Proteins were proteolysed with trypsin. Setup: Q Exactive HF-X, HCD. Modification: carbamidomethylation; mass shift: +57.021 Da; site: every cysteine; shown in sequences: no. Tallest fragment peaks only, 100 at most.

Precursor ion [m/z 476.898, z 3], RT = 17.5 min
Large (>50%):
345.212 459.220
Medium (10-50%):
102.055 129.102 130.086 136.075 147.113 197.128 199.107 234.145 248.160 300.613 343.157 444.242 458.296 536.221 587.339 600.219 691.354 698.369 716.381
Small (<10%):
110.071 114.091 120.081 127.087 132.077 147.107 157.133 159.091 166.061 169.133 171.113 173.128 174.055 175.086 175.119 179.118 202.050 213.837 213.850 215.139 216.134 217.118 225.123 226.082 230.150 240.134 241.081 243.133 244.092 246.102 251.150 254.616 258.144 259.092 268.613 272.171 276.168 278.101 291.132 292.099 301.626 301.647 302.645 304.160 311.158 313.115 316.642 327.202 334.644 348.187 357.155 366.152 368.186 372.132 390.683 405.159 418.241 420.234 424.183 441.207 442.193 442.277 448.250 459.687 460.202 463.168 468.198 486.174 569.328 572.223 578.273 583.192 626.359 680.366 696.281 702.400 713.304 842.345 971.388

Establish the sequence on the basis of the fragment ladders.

The precursor at m/z 476.898, charge 3+, has a neutral mass of 1427.672 Da.

y series, read from the C-terminus, starting from water plus a proton (19.018):
y1 147.113: +128.095 = K
y2 248.160: +101.047 = T
y3 345.212: +97.052 = P
y4 458.296: +113.084 = L/I
y5 587.339: +129.043 = E
y6 716.381: +129.042 = E
The gap from the last y ion to the whole peptide (MH+) is 712.30, which corresponds to a stretch that the mass alone does not identify

b series, reading in from the N-terminus, initial value a proton (1.007):
b? 372.132: +371.125 = a stretch that the mass alone does not identify
b? 486.174: +114.042 = N
b? 600.219: +114.045 = N
b? 713.304: +113.085 = L/I
b? 842.345: +129.041 = E
b? 971.388: +129.043 = E

Together the steps give (371.125 Da)NNLEELPTK, with each open stretch written as its mass. Any L could be I.

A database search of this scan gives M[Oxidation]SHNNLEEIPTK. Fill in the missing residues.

M[Oxidation]SH accounts for the 371.125 gap (calc. 371.126).
Its calculated mass is 1427.671 Da, and the precursor gives 1427.672.

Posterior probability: 99%
Matched peaks: 345.212 (y3), 129.102 (y1-H2O), 147.113 (y1), 600.219 (b5), 102.055 (immonium E), 716.381 (y6), 300.613 (b5 2+), 587.339 (y5), 248.160 (y2), 458.296 (y4), 130.086 (y1-NH3), 698.369 (y6-H2O), 536.221 (b5-CH4SO), 110.071 (immonium H), 327.202 (y3-H2O), 713.304 (b6), 569.328 (y5-H2O), 486.174 (b4), 572.223 (a5), 230.150 (y2-H2O), 583.192 (b5-NH3), 366.152 (int HNN), 971.388 (b8), 372.132 (b3), 292.099 (b5-NH3 2+), 357.155 (b6 2+), 842.345 (b7), 696.281 (b6-NH3)